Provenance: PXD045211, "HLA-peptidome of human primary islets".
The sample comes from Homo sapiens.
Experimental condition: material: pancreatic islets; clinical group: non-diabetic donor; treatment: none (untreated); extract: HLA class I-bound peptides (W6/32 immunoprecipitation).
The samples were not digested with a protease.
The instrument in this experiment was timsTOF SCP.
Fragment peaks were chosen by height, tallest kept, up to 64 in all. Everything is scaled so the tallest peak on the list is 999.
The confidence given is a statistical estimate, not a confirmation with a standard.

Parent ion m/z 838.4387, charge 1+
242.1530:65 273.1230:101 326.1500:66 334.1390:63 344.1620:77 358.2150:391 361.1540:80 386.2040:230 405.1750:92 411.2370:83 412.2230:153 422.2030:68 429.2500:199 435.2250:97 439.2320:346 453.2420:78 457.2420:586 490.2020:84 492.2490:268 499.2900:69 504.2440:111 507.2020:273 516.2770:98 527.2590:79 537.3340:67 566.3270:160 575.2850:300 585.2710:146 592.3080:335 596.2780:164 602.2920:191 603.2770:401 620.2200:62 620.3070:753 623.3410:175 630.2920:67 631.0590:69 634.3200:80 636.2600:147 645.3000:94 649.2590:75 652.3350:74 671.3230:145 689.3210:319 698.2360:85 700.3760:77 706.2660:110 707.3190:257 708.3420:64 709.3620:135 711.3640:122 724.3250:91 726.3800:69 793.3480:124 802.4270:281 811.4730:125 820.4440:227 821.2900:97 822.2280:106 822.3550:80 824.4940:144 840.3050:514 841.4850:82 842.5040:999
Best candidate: SQGIAYSI, 0.95
PTMs: none | Calculated mass: 837.4232 Da | Precursor mass error: +9.8 ppm | Share of listed intensity explained: 43% | Backbone bonds with an ion: 6 of 7 | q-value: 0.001 | Species: Homo sapiens
Fragment ions: 453.2420 -> y4 | 566.3270 -> y5 | 623.3410 -> y6 | 273.1230 -> b3 | 386.2040 -> b4 | 457.2420 -> b5 | 620.3070 -> b6 | 707.3190 -> b7 | 435.2250 -> y4-H2O | 439.2320 -> b5-H2O | 602.2920 -> b6-H2O | 603.2770 -> b6-NH3 | 689.3210 -> b7-H2O | 358.2150 -> a4 | 429.2500 -> a5 | 592.3080 -> a6 | 820.4440 -> parent-H2O | 242.1530 -> internal GIA